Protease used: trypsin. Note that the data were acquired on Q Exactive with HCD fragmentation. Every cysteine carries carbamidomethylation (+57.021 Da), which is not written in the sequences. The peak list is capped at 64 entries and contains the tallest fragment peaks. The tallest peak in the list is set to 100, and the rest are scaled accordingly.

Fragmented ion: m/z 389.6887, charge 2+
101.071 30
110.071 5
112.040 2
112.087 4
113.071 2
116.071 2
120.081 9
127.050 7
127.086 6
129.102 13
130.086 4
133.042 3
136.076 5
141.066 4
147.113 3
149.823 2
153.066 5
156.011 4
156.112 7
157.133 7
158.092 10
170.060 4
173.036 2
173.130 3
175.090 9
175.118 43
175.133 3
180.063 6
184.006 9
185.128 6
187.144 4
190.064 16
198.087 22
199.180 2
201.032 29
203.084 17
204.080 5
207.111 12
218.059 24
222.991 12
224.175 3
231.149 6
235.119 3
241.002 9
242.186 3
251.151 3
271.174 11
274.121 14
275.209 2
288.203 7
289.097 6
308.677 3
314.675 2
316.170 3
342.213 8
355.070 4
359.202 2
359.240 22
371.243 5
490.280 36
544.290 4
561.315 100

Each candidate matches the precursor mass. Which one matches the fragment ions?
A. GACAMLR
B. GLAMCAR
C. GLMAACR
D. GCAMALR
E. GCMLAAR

It is D, GCAMALR. The b and y ions that match come to 4 for A, 1 for B, 1 for C, 7 for D and 3 for E.

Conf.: secure
Explained peaks: 112.087 (R-NH3 immonium) | 133.042 (C(cam) immonium) | 157.133 (int. AL-CO) | 158.092 (y1-NH3) | 175.090 (int. AM-CO) | 175.118 (y1) | 185.128 (int. AL) | 190.064 (a2) | 203.084 (int. AM) | 218.059 (b2) | 271.174 (y2-NH3) | 274.121 (int. AMA) | 288.203 (y2) | 289.097 (b3) | 316.170 (int. MAL) | 342.213 (y3-NH3) | 359.240 (y3) | 490.280 (y4) | 544.290 (y5-NH3) | 561.315 (y5)